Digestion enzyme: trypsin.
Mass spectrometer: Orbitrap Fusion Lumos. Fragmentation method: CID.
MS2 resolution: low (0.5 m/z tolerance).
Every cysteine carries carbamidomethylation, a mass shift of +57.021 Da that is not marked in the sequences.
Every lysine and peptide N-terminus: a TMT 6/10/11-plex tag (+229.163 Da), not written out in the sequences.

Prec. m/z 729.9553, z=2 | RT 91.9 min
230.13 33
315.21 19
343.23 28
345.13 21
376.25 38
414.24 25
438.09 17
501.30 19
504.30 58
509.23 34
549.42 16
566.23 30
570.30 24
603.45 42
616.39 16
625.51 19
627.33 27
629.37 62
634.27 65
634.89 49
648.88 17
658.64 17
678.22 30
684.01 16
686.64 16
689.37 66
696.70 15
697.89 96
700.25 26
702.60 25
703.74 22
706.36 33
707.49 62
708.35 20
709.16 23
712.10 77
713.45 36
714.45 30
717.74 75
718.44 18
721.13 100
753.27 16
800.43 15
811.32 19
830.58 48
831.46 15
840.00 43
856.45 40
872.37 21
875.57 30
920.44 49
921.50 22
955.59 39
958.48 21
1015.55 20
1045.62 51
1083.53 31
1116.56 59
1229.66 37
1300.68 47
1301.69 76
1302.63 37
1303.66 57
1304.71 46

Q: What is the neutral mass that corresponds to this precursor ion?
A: Mass (neutral) 1457.896 Da, computed as (m/z − 1.00728) × 2.

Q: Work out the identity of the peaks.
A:
y1 +K	376.25
y2 +Q	504.30
y3 +V	603.45
y5 +VQ	830.58
y6 +Q	958.48
y7 +S	1045.62
y8 +A	1116.56
b1 +L	343.23
b2 +A	414.24
b3 +S	501.30
b4 +Q	629.37
b6 +VQ	856.45
b7 +V	955.59
b8 +Q	1083.53
a1	315.21
parent-H2O^2+	721.13
y5 iso1	831.46

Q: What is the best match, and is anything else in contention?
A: LASQVQVQK - 0.99

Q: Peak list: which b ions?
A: b1, b2, b3, b4, b6, b7 and b8.

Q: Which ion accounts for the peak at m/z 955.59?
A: m/z 955.59 represents b7, namely the first 7 residues (LASQVQV), charge 1+.

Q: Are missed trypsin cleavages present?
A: No missed cleavages.